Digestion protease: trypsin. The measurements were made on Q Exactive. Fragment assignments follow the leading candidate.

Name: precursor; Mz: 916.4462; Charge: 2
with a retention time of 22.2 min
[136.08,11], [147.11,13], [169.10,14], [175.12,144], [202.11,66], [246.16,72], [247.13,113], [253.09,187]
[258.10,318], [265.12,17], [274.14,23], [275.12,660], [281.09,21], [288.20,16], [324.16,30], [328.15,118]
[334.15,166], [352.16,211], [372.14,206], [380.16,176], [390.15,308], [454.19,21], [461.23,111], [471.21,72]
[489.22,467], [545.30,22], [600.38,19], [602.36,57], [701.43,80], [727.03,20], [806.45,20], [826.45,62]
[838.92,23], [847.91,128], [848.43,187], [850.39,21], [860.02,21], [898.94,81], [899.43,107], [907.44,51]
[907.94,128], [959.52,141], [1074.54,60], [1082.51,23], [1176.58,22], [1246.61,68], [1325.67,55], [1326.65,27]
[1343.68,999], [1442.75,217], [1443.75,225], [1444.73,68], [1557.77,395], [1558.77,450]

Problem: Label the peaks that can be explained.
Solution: y1 at 175.12 | y2 at 288.20 | y5 at 600.38 | y6 at 701.43 | y8 at 959.52 | y9 at 1074.54 | y11 at 1246.61 | y12 at 1343.68 | y13 at 1442.75 | y14 at 1557.77 | y15^2+ at 847.91 | b2 at 275.12 | b3 at 390.15 | b4 at 489.22 | y12-H2O at 1325.67 | y12-NH3 at 1326.65 | y15-H2O^2+ at 838.92 | b3-H2O at 372.14 | b4-H2O at 471.21 | a2 at 247.13 | a4 at 461.23 | parent-H2O^2+ at 907.44 | parent-NH3^2+ at 907.94 | int. PA at 169.10 | int. HD at 253.09 | int. HDV at 352.16 | y13 13C at 1443.75 | y14 13C at 1558.77

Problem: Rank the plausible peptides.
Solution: {"HHDVPATDEETQALLR": "99%"}